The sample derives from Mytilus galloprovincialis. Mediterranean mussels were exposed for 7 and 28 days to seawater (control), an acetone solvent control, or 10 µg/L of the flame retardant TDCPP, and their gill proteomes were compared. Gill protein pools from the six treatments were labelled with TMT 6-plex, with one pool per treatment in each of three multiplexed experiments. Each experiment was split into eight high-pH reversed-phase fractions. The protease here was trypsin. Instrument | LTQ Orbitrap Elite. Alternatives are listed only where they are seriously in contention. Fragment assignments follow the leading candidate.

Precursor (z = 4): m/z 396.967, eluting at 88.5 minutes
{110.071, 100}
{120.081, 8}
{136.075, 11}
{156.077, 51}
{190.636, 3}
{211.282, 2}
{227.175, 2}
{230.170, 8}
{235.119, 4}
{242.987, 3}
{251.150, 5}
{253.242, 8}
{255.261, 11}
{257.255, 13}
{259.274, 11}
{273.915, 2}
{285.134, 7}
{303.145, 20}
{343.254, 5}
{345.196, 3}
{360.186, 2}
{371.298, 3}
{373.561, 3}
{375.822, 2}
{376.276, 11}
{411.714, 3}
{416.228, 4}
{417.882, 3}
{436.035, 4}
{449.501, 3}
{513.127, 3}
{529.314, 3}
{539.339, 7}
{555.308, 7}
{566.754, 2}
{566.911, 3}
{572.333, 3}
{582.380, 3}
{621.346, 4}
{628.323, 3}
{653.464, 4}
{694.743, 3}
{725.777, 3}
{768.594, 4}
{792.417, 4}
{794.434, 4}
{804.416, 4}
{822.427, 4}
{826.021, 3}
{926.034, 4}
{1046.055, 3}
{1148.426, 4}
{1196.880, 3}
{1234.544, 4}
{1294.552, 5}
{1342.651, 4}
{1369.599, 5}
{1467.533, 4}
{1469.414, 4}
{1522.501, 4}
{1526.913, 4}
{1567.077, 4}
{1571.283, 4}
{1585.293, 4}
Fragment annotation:
  110.071 imm. H
  120.081 imm. F
  136.075 imm. Y
  156.077 y1
  227.175 int. LI
  230.170 intact tag
  235.119 int. PH
  251.150 int. HL
  285.134 y2-H2O
  303.145 y2
  411.714 b5++
  416.228 y3
  529.314 y4
  555.308 b3-NH3
  572.333 b3
  794.434 a5
  804.416 b5-H2O
  822.427 b5
Peptide: [+229.1629]-RADYSPHLIFH
Est. probability: 0.99
Not ruled out: none found
Formula: C71[13C]4H110N19[15N]O18
Monoisotopic mass: 1583.8412 Da
Cleavages seen: 6 of 10
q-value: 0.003
Source protein: 2-amino-3-carboxymuconate-6-semialdehyde decarboxylase (MGAL_10B011172, A0A8B6CKV7)
Position in protein: 331-341
Taxon: Mytilus galloprovincialis
Measured neutral mass: 1583.839 Da
Order not shown by the fragments: R1-D3, Y4-S5, P6-H7